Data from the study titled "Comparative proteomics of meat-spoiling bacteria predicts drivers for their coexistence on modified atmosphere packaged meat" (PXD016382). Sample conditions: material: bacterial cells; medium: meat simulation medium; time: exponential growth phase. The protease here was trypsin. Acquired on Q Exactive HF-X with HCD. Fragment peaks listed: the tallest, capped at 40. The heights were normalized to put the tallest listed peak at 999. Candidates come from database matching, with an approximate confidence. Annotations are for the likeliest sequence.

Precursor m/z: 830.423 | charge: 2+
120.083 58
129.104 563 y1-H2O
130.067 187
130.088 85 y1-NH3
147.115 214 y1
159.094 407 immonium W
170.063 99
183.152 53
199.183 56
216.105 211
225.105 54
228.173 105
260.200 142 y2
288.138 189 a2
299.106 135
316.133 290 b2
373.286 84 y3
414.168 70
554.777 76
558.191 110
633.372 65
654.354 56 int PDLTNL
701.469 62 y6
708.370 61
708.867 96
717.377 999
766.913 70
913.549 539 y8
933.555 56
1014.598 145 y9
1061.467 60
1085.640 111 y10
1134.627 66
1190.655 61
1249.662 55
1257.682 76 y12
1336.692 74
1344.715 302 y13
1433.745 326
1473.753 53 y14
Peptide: WESGDATPDLTNLIK (confidence 99%)
Modified residues: none | Formula: C73H114N18O26 | Monoisotopic mass: 1658.8152 Da | Backbone bonds with an ion: 10 of 14 | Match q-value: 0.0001 | Neutral mass: 1658.831 Da | Residues whose order the peaks leave open: G4-D5, P8-D9, L10-N12
Likely interfering peptide: KVPSDNSANLFDLIK (2+), giving b2 (228.173) | y8 (933.555) | y10 (1134.627) | y11 (1249.662) | y12 (1336.692) | y13 (1433.745)